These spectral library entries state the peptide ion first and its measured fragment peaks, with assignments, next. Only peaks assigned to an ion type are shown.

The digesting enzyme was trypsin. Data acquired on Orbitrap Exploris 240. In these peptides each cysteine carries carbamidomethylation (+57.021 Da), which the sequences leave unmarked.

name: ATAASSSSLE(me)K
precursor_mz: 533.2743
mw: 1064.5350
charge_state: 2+
peaks:
  115.087: 11  # internal AA-CO
  129.102: 6  # y_1-H2O
  130.086: 6  # y_1-NH3
  143.082: 10  # internal AA
  145.097: 61  # a_2
  147.113: 11  # y_1
  155.082: 67  # b_2-H2O
  159.077: 4  # internal AS
  173.092: 46  # b_2
  226.118: 61  # b_3-H2O
  230.113: 3  # internal AAS
  244.129: 18  # b_3
  272.160: 15  # y_2-H2O
  287.171: 3  # a_4
  290.171: 19  # y_2
  315.165: 4  # b_4
  403.255: 13  # y_3
  438.226: 3  # y_9-H2O(2+)
  490.288: 12  # y_4
  577.321: 16  # y_5
  664.352: 32  # y_6
  733.370: 7  # y_7-H2O
  751.384: 100  # y_7
  804.410: 8  # y_8-H2O
  822.420: 78  # y_8
  875.443: 8  # y_9-H2O
  893.457: 81  # y_9
  994.501: 4  # y_10
Confidence in the match: strong, 90%